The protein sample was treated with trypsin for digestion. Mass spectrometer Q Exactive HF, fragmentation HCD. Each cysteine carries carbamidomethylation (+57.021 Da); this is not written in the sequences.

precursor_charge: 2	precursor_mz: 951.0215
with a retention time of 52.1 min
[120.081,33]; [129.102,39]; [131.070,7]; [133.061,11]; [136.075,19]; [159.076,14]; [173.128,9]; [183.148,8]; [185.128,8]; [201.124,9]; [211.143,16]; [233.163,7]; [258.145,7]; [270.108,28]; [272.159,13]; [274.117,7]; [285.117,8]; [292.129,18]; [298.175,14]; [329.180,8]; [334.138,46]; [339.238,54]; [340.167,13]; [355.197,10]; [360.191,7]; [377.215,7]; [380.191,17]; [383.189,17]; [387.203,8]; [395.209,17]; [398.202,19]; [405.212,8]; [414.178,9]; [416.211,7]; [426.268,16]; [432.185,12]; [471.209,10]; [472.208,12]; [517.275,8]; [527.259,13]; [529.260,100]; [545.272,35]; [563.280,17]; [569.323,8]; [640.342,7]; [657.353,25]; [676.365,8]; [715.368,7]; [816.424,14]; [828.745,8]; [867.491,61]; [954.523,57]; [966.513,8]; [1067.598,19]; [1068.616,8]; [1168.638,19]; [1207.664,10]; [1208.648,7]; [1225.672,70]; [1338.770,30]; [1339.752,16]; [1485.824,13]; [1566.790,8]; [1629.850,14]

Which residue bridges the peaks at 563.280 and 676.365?
The spacing of 113.085 matches leucine or isoleucine (L/I), whose residue mass is 113.084.

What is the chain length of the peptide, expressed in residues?
It contains 20 residues.

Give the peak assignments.
F immonium 120.081
b2 159.076
LS-CO internal 173.128
PL-CO internal 183.148
AI internal 185.128
LS internal 201.124
PL internal 211.143
IGS internal 258.145
PGD internal 270.108
b3 272.159
GSF-H2O internal 274.117
GSF internal 292.129
LSP internal 298.175
b4 329.180
PLK internal 339.238
PGDL internal 383.189
b5-H2O 398.202
IGSF internal 405.212
b5 416.211
SPLK internal 426.268
y6 529.260
b6-H2O 545.272
b6 563.280
y7 657.353
b7 676.365
b8-H2O 715.368
b9-H2O 816.424
y9 867.491
y10 954.523
y11 1067.598
y13-H2O 1207.664
y13-NH3 1208.648
y13 1225.672
y14 1338.770
y15 1485.824

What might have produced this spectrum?
SAIGSFLGTLSPLKPGDLGA 0.99